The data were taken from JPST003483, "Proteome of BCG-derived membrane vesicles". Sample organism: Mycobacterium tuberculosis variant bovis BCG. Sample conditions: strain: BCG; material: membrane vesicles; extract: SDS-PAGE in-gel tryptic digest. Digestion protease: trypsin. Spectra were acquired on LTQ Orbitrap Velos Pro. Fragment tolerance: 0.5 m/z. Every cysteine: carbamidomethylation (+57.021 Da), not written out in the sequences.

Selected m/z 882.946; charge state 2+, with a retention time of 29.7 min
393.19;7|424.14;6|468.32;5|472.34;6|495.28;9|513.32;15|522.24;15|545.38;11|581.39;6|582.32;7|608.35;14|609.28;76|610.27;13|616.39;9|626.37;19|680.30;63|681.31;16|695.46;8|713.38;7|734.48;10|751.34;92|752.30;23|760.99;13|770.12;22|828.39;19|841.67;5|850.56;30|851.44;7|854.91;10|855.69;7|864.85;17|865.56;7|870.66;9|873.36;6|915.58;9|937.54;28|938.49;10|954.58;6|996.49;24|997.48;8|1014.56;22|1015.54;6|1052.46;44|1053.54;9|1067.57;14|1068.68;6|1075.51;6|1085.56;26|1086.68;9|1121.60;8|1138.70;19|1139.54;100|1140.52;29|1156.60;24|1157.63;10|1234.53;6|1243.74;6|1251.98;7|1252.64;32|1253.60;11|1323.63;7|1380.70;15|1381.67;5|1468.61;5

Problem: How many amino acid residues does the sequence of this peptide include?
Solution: Length: 18 residues.

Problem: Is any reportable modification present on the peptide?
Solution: Yes. What should be reported: oxidation on M16.

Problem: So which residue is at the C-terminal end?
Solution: The residue is arginine (R).

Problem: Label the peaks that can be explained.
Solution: y3 at 393.19; b5-H2O at 424.14; b6-H2O at 495.28; b6 at 513.32; y4 at 522.24; b7-H2O at 608.35; y5 at 609.28; y5 isotope at 610.27; b7 at 626.37; y6 at 680.30; y6 isotope at 681.31; b8-H2O at 695.46; b8 at 713.38; y15^2+ at 734.48; y7 at 751.34; y7 isotope at 752.30; y16-H2O^2+ at 760.99; y16^2+ at 770.12; b9 at 828.39; y8 at 850.56; y8 isotope at 851.44; b10 at 915.58; y9 at 937.54; y9 isotope at 938.49; b11-H2O at 996.49; b11-H2O isotope at 997.48; b11 at 1014.56; b11 isotope at 1015.54; y10 at 1052.46; y10 isotope at 1053.54; b12-H2O at 1067.57; b12-H2O isotope at 1068.68; b12 at 1085.56; b12 isotope at 1086.68; y11-H2O at 1121.60; b13-H2O at 1138.70; y11 at 1139.54; y11 isotope at 1140.52; b13 at 1156.60; b13 isotope at 1157.63; y12-H2O at 1234.53; b14 at 1243.74; y12 at 1252.64; y12 isotope at 1253.60; y13 at 1323.63; y14 at 1380.70; y14 isotope at 1381.67

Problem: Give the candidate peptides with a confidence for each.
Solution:
* LLASGALSDSVAASEM[+15.9949]AR	99%